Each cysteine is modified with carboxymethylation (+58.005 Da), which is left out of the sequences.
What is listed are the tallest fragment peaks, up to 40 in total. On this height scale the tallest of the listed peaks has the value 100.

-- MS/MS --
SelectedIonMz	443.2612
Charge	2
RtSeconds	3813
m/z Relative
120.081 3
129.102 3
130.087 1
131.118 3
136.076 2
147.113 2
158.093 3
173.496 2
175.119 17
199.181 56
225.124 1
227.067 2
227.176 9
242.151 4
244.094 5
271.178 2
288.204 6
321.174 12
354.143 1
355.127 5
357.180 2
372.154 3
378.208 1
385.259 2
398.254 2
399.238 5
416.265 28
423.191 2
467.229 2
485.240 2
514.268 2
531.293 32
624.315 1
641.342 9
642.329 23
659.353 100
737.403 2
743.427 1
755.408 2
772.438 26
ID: LLQDQLR (high, 99%)
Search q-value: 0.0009
Protein: Myosin phosphatase Rho-interacting protein (MPRIP, Q6WCQ1)
Matched peaks:
659.35,y5
199.18,a2
531.29,y4
416.27,y3
772.44,y6
642.33,y5-17
175.12,y1
321.17,y5-18^2
641.34,y5-18
227.18,b2
288.20,y2
399.24,y3-17
244.09,QD internal
242.15,LQ internal
372.15,QDQ internal
158.09,y1-17
271.18,y2-17
755.41,y6-17
514.27,y4-17
485.24,LQDQ internal
357.18,LQD internal
398.25,y3-18
378.21,y6-17^2

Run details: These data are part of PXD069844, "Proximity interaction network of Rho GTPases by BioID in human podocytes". In terms of species, the sample is from Homo sapiens. The sample: material: immortalized podocytes, streptavidin pulldown; treatment: BioID bait Rac1; genotype: wild type. The digest was prepared with trypsin. The instrument used was Orbitrap Fusion.